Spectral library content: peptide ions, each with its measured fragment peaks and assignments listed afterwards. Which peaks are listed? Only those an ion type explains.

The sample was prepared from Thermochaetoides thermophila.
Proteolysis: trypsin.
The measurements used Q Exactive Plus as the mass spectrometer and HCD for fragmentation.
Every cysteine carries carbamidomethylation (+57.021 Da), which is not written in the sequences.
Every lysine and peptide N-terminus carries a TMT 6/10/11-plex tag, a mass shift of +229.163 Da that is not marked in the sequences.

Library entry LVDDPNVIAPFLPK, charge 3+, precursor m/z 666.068
1166.660|8[b9+] 1095.622|9[b8+] 1014.653|2[y7+] 982.539|31[b7+] 954.544|8[a7+] 901.569|11[y6+] 883.470|69[b6+] 855.476|4[a6+]
830.532|46[y5+] 769.429|8[b5+] 733.480|7[y4+] 672.375|58[b4+] 654.363|2[b4-H2O+] 586.411|15[y3+] 557.348|9[b3+] 473.327|100[y2+]
442.321|3[b2+] 429.248|1[int. IAPF] 415.769|3[y5++] 376.274|9[y1+] 358.211|6[int. PFL] 343.253|2[b1+] 316.165|4[int. APF] 311.171|1[int. PNV]
245.128|18[int. PF] 237.167|3[y2++] 230.170|7[intact tag] 217.133|11[int. PF-CO] 212.102|11[int. PN] 169.097|3[int. AP] 141.102|1[int. AP-CO] 120.080|3[F immonium]
Confidence: very strong

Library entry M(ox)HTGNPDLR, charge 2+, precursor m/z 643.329
1047.537|2[b8-CH4SO+] 998.454|10[b7+] 934.456|38[b7-CH4SO+] 909.450|6[y8+] 819.424|1[b6-CH4SO+] 786.374|2[b5+] 772.393|3[y7+] 722.376|6[b5-CH4SO+]
671.344|6[y6+] 634.818|3[parent-NH3++] 615.311|1[b3+] 611.329|100[parent-CH4SO++] 551.309|1[b3-CH4SO+] 514.265|1[b2+] 500.281|2[y4+] 499.731|1[b7++]
483.257|1[y4-NH3+] 450.264|3[b2-CH4SO+] 393.692|2[b5++] 377.205|2[b1+] 288.202|59[y2+] 271.175|2[y2-NH3+] 230.169|5[intact tag] 175.118|8[y1+]
110.071|2[H immonium]
Confidence: very strong

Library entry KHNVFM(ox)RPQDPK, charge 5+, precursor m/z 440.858
813.466|11[y5+] 632.338|19[y8++] 600.339|66[y8-CH4SO++] 588.354|5[y3+] 587.426|8[b1+] 576.649|8[b10+++] 558.805|10[y7++] 526.805|32[y7-CH4SO++]
485.286|7[y6++] 473.327|96[y2+] 469.301|13[b4++] 419.767|94[b3++] 407.236|4[y5++] 376.274|56[y1+] 362.746|100[b2++] 341.145|4[int. PQD]
313.203|5[b4+++] 294.217|21[b1++] 280.180|40[b3+++] 242.166|11[b2+++] 237.167|19[y2++] 230.169|36[intact tag] 120.080|21[F immonium] 110.071|29[H immonium]
Confidence: very strong

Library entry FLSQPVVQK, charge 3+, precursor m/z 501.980
901.534|7[b6+] 884.507|3[b6-NH3+] 873.537|3[a6+] 802.467|2[b5+] 799.523|9[y5+] 705.412|100[b4+] 702.474|8[y4+] 687.402|14[b4-H2O+]
677.417|14[a4+] 603.401|79[y3+] 577.353|32[b3+] 559.343|20[b3-H2O+] 504.333|54[y2+] 490.322|18[b2+] 487.306|12[y2-NH3+] 486.324|3[y2-H2O+]
462.328|2[a2+] 400.264|5[y5++] 377.238|11[b1+] 376.275|35[y1+] 349.243|2[a1+] 302.204|2[y3++] 244.156|3[y2-NH3++] 230.170|12[intact tag]
197.128|9[int. PV] 169.133|26[int. PV-CO] 120.081|2[F immonium]
Confidence: very strong